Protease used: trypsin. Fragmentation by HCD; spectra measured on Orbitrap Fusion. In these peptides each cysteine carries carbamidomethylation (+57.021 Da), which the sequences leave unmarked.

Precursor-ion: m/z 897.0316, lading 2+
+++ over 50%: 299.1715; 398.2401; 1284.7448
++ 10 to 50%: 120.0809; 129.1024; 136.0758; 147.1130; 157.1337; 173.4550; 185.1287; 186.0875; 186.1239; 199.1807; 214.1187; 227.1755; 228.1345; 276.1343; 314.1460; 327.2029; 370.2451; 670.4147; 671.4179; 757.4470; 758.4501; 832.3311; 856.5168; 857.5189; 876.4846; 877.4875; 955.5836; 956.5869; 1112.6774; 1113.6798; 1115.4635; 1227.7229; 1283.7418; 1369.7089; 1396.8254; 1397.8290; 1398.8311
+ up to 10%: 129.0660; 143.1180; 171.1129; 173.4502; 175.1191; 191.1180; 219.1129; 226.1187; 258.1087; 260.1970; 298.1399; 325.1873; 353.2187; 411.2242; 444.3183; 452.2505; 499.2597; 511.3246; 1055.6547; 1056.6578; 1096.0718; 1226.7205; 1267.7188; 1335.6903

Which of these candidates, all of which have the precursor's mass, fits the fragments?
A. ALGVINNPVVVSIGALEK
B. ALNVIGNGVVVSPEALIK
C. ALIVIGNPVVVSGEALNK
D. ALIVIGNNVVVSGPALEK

B, that is, ALNVIGNGVVVSPEALIK. For the b and y ions, the match counts are 2 for A, 11 for B, 2 for C and 2 for D.

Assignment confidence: 99%
Peaks accounted for: 129.1024 (y1-H2O), 147.1130 (y1), 157.1337 (a2), 185.1287 (b2), 260.1970 (y2), 298.1399 (internal-PEA), 299.1715 (b3), 327.2029 (internal-LNV), 370.2451 (a4), 398.2401 (b4), 411.2242 (internal-PEAL), 444.3183 (y4), 511.3246 (b5), 670.4147 (y6), 757.4470 (y7), 856.5168 (y8), 955.5836 (y9)